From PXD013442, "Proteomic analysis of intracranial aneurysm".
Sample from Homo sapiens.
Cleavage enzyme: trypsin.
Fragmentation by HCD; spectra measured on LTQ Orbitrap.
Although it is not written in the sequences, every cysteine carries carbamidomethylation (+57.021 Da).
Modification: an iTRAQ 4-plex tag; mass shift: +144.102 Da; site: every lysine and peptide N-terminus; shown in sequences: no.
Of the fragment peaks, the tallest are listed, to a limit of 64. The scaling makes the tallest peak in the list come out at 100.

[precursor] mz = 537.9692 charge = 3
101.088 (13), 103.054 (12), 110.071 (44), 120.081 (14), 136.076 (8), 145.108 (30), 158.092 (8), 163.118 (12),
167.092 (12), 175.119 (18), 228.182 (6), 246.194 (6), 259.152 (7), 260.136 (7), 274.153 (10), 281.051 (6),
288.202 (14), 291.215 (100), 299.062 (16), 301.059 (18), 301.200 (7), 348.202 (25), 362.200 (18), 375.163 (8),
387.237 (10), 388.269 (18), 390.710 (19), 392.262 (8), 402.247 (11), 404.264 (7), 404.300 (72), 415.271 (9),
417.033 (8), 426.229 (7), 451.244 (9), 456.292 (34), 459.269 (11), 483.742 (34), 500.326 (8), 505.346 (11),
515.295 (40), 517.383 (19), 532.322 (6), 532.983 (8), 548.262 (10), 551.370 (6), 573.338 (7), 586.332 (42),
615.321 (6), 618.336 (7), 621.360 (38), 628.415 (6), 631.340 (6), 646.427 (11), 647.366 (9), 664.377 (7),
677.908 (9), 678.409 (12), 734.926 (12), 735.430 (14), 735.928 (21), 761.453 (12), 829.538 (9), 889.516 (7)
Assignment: ELQAHGADELLK (99%)
Molecular formula: C65[13C]6H118N18[15N]2O22
Theoretical neutral mass: 1610.8872 Da
Intensity explained: 48%
Bond coverage: 11 of 11
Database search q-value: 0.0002
Source protein: Actin-related protein 2/3 complex subunit 2 (ARPC2, O15144)
Species: Homo sapiens
Precursor neutral mass: 1610.886 Da
Order not shown by the fragments: none
Ion assignments: 110.071 [imm H], 145.108 [tag ion], 274.153 [b1], 291.215 [y1], 362.200 [b5(2+)], 387.237 [b2], 390.710 [b6(2+)], 404.300 [y2], 426.229 [b7(2+)], 483.742 [b8(2+)], 515.295 [b3], 517.383 [y3], 548.262 [b9(2+)], 586.332 [b4], 628.415 [y4-H2O], 646.427 [y4], 761.453 [y5], 889.516 [y7]